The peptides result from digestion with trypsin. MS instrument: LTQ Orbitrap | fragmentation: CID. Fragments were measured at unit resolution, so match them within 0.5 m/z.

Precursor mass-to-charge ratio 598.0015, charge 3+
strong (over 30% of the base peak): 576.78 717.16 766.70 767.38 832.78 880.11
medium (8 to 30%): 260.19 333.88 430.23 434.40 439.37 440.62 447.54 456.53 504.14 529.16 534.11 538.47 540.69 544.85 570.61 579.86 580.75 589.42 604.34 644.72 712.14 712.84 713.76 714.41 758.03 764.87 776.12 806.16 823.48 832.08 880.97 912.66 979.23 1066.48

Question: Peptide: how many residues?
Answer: Residue count: 15.

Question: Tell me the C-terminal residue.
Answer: K = lysine.

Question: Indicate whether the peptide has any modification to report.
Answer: No, nothing to report.

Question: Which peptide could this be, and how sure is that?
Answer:
1) KINKEVTVYNVEDLK - 0.99

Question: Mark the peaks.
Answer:
766.70  b13++
880.11  y7
717.16  y6
832.78  y14++
456.53  b8++
538.47  b9++
979.23  y8
823.48  b14++ or y14-H2O++
712.14  b6
880.97  y7 iso1
776.12  y13++
440.62  y7++
504.14  y4
529.16  b9-H2O++
644.72  b11++
260.19  y2
430.23  b11+++
447.54  b8-H2O++
540.69  y9++

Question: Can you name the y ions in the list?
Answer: y2, y4, y6, y7, y8, y9, y13 and y14.